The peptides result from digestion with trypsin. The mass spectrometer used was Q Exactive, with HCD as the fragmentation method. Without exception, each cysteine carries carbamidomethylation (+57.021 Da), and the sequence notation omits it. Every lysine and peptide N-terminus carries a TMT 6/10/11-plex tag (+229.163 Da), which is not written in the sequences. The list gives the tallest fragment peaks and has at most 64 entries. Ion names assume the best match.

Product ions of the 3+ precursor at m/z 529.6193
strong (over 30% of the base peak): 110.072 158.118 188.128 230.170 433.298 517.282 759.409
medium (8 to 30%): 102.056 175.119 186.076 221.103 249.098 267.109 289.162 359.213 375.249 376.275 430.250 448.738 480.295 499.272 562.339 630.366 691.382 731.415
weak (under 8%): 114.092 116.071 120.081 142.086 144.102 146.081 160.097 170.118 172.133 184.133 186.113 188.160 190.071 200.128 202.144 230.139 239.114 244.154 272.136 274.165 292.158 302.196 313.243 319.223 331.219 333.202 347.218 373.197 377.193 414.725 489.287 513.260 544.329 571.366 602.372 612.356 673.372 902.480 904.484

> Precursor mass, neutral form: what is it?
1585.836 Da, obtained as 3 × (m/z − 1.00728).

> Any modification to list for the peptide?
No.

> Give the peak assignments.
376.28	y1 +K
433.30	y2 +G
562.34	y3 +E
691.38	y4 +E
414.73	y5 2+ +H
359.21	b1 +E
430.25	b2 +A
517.28	b3 +S
630.37	b4 +L
759.41	b5 +E
448.74	b6 2+ +H
513.26	b7 2+ +E
544.33	y3-H2O
673.37	y4-H2O
499.27	b3-H2O
612.36	b4-H2O
331.22	a1
489.29	a3
602.37	a4
731.42	a5
239.11	int(EH-CO)
249.10	int(EH-H2O)
267.11	int(EH)
102.06	imm(E)
110.07	imm(H)
230.17	intact tag

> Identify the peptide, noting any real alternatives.
EASLEHEEGK (secure)